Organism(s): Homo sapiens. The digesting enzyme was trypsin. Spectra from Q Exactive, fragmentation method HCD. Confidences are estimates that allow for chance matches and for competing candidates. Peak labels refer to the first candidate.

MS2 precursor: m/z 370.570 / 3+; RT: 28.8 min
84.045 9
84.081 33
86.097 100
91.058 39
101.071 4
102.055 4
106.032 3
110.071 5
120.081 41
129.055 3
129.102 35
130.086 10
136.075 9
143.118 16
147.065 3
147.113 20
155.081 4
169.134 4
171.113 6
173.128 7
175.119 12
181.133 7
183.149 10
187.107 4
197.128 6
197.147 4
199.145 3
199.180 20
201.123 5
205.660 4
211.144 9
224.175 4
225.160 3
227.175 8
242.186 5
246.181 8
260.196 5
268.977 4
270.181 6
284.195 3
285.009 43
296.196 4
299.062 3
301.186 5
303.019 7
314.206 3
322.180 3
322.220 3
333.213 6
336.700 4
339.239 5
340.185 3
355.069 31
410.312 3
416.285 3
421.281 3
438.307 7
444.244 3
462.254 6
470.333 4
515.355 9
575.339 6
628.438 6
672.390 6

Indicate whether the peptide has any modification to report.
No, none.

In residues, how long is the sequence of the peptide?
It has 10 residues.

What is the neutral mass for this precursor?
1108.688 Da, which is the difference m/z − 1.00728 multiplied by 3.

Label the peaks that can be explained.
147.113 is y1, 246.181 is y2, 333.213 is y3, 462.254 is y4, 575.339 is y5, 672.390 is y6, 336.700 is y6^2, 242.186 is b2, 339.239 is b3, 438.307 is b4, 129.102 is y1-18, 130.086 is y1-17, 444.244 is y4-18, 224.175 is b2-18, 225.160 is b2-17, 421.281 is b4-17, 211.144 is b4-17^2, 410.312 is a4, 340.185 is internal PLE, 84.045 is immonium E-18, 84.081 is immonium K-17, 86.097 is immonium L/I, 102.055 is immonium E

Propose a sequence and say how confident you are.
KLPVPLESVK (99%)

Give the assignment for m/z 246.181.
m/z 246.181 corresponds to y2, i.e. the last 2 residues (VK), charge 1+.

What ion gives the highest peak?
Assignment for m/z 86.097: immonium L/I, i.e. the immonium ion of leucine or isoleucine.